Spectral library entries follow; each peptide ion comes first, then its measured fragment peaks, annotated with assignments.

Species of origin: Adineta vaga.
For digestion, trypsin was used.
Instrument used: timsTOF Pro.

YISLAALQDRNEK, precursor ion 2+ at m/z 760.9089
mz 215.138 intensity 50
mz 249.160 intensity 33 (a2)
mz 277.154 intensity 36 (b2)
mz 328.188 intensity 25
mz 328.217 intensity 23
mz 346.179 intensity 42 (b3-H2O)
mz 364.188 intensity 61 (b3)
mz 399.260 intensity 57
mz 442.280 intensity 191
mz 459.262 intensity 36 (b4-H2O)
mz 483.301 intensity 19
mz 502.276 intensity 20
mz 506.256 intensity 18
mz 520.311 intensity 35 (a5)
mz 546.300 intensity 35 (y4)
mz 548.311 intensity 35 (b5)
mz 562.305 intensity 38
mz 579.321 intensity 28 (y10++)
mz 598.323 intensity 78
mz 614.385 intensity 23
mz 619.343 intensity 35 (b6)
mz 644.298 intensity 25 (y5-NH3)
mz 648.368 intensity 32
mz 654.352 intensity 66
mz 655.365 intensity 125
mz 658.351 intensity 49
mz 661.327 intensity 66 (y5)
mz 675.376 intensity 19
mz 681.318 intensity 21
mz 715.445 intensity 67
mz 752.398 intensity 50 (p-NH3++)
mz 772.360 intensity 19 (y6-NH3)
mz 789.385 intensity 122 (y6)
mz 795.405 intensity 51
mz 852.506 intensity 77
mz 866.436 intensity 53
mz 902.471 intensity 107 (y7)
mz 909.456 intensity 40
mz 965.544 intensity 24
mz 965.596 intensity 40
mz 973.510 intensity 178 (y8)
mz 1010.503 intensity 121
mz 1044.544 intensity 144 (y9)
mz 1080.570 intensity 62
mz 1081.536 intensity 22
mz 1123.590 intensity 68
mz 1125.619 intensity 41
mz 1146.606 intensity 26
mz 1157.622 intensity 36 (y10)
mz 1194.619 intensity 25
mz 1195.646 intensity 139
mz 1195.650 intensity 79
mz 1226.646 intensity 24 (y11-H2O)
mz 1244.662 intensity 423 (y11)
mz 1278.691 intensity 49
mz 1289.700 intensity 21
mz 1357.755 intensity 56 (y12)
mz 1376.722 intensity 48
mz 1431.839 intensity 28
mz 1502.810 intensity 180
mz 1520.820 intensity 999
mz 1522.836 intensity 850
mz 3047.832 intensity 21
mz 5000.000 intensity 72
Confidence: 0.99